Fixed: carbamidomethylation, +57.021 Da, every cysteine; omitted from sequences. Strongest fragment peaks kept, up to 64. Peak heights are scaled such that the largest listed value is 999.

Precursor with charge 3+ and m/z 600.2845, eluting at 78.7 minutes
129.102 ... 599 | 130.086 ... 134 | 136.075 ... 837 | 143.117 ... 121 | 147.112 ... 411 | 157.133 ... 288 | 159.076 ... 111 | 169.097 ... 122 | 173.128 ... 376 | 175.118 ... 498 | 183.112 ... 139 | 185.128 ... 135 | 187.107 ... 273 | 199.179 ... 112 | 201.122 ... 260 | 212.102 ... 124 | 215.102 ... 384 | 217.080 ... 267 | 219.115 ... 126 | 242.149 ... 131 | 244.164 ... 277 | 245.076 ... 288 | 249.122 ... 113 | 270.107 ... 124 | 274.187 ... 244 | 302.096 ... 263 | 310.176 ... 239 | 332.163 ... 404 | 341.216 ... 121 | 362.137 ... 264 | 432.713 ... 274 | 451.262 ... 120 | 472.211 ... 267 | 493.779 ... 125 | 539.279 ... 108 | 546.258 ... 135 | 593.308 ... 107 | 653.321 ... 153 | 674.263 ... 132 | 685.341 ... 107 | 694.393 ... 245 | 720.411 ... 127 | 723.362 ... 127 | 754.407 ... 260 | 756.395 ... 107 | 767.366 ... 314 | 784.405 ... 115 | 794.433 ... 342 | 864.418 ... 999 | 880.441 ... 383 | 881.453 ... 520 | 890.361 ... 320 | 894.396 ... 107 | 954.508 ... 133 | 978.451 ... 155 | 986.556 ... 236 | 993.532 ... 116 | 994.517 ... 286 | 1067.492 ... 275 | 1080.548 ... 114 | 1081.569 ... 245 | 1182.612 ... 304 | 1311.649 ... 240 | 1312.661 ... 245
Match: ALM[Oxidation]VDFQNPNNTQYK (0.99)
Precursor error: -2.2 ppm | Matched intensity: 34% | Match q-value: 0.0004 | Precursor neutral mass: 1797.832 Da
Interpreted peaks: {"129.102": "y1-H2O", "130.086": "y1-NH3", "136.075": "imm. Y", "147.112": "y1", "157.133": "a2", "185.128": "b2", "310.176": "y2", "332.163": "b3", "362.137": "internal-M[Oxidation]VD", "432.713": "y7^2", "539.279": "y4", "546.258": "b5", "653.321": "y5", "767.366": "y6", "864.418": "y7"}

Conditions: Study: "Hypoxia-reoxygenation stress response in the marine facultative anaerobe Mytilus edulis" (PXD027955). Sample from Mytilus edulis. Experimental condition: material: digestive gland mitochondria; extract: phosphoprotein enrichment; treatment: normoxic control. The protease here was trypsin. Analysis was carried out on Q Exactive.